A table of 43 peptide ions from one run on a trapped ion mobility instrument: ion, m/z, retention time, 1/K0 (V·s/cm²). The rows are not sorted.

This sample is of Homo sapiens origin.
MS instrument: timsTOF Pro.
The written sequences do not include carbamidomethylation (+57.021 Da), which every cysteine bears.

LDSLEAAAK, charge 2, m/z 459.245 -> 1/K0 0.787, RT 28.8 min
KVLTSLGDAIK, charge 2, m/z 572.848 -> 1/K0 0.920, RT 40.0 min
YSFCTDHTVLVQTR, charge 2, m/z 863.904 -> 1/K0 1.077, RT 47.5 min
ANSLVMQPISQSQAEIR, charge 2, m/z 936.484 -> 1/K0 1.137, RT 57.0 min
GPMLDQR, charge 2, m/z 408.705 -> 1/K0 0.760, RT 20.4 min
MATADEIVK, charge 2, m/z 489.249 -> 1/K0 0.872, RT 33.0 min
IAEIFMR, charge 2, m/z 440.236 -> 1/K0 0.775, RT 50.6 min
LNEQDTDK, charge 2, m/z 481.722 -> 1/K0 0.794, RT 1.6 min
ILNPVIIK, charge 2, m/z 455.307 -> 1/K0 0.815, RT 58.4 min
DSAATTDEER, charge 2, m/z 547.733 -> 1/K0 0.840, RT 6.5 min
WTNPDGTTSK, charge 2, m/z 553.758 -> 1/K0 0.851, RT 21.4 min
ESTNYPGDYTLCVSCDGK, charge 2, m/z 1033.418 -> 1/K0 1.154, RT 51.9 min
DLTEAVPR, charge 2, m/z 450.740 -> 1/K0 0.790, RT 39.5 min
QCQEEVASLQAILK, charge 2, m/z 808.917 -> 1/K0 1.047, RT 67.9 min
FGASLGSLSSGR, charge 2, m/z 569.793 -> 1/K0 0.874, RT 46.7 min
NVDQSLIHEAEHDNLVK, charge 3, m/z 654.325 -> 1/K0 0.909, RT 49.4 min
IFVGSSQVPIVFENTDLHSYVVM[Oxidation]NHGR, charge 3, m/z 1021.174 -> 1/K0 1.197, RT 76.2 min
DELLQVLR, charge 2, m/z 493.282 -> 1/K0 0.845, RT 64.0 min
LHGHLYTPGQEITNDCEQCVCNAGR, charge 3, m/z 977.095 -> 1/K0 0.985, RT 42.1 min
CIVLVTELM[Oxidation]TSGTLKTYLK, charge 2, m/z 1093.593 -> 1/K0 1.222, RT 91.2 min
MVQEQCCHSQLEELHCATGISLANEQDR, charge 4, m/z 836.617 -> 1/K0 1.038, RT 52.4 min
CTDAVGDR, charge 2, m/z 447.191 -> 1/K0 0.777, RT 3.0 min
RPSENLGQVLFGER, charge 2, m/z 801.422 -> 1/K0 1.050, RT 56.2 min
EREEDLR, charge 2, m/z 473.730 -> 1/K0 0.800, RT 3.8 min
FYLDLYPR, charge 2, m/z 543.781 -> 1/K0 0.877, RT 70.3 min
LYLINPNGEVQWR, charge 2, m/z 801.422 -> 1/K0 1.058, RT 72.2 min
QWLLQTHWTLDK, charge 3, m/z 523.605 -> 1/K0 0.820, RT 69.0 min
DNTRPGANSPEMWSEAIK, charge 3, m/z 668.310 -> 1/K0 0.855, RT 51.8 min
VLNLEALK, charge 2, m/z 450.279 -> 1/K0 0.815, RT 52.8 min
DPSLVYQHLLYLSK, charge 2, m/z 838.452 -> 1/K0 1.118, RT 74.8 min
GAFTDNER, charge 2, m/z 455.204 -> 1/K0 0.807, RT 16.2 min
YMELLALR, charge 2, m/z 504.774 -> 1/K0 0.863, RT 67.7 min
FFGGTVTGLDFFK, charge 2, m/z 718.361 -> 1/K0 0.997, RT 89.9 min
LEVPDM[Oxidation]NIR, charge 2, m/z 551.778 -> 1/K0 0.869, RT 41.0 min
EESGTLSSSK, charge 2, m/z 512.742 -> 1/K0 0.816, RT 3.6 min
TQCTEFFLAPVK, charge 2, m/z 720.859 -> 1/K0 1.012, RT 65.0 min
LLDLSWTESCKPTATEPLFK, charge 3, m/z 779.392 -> 1/K0 0.949, RT 79.0 min
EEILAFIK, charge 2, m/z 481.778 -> 1/K0 0.848, RT 67.9 min
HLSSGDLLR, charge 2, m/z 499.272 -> 1/K0 0.859, RT 29.9 min
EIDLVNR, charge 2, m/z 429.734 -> 1/K0 0.796, RT 35.4 min
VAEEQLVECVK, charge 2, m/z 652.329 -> 1/K0 0.950, RT 43.5 min
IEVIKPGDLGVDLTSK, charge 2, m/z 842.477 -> 1/K0 1.099, RT 65.4 min
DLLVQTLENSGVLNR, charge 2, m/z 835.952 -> 1/K0 1.074, RT 86.2 min